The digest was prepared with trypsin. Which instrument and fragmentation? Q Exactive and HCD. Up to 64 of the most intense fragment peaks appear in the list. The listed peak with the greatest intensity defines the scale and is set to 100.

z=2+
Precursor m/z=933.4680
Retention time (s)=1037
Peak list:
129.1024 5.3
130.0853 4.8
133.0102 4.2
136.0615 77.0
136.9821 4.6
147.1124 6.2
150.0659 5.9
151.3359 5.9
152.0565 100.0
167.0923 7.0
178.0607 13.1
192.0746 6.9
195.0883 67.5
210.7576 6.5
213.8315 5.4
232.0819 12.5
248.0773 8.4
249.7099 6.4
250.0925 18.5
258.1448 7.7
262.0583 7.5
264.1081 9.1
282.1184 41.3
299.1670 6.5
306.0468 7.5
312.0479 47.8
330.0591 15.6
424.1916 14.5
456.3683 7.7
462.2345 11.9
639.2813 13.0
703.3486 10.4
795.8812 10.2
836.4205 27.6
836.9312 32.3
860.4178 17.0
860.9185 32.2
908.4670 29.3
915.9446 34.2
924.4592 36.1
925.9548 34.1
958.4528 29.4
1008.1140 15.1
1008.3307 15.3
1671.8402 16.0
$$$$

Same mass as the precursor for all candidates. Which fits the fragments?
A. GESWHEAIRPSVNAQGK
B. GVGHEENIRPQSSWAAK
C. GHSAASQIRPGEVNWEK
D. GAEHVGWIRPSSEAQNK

C (GHSAASQIRPGEVNWEK).

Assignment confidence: 99%
Peak assignments: y1-H2O = 129.1024, y1-NH3 = 130.0853, y1 = 147.1124, a2 = 167.0923, b2 = 195.0883, y2-H2O = 258.1448, b3-H2O = 264.1081, b3 = 282.1184, b5 = 424.1916, y3 = 462.2345, b7 = 639.2813, b15^2+ = 795.8812, y15^2+ = 836.4205, b16^2+ = 860.4178, b16^2+ isotope = 860.9185, b9 = 908.4670, p-H2O^2+ = 924.4592, y8 = 958.4528, y15 = 1671.8402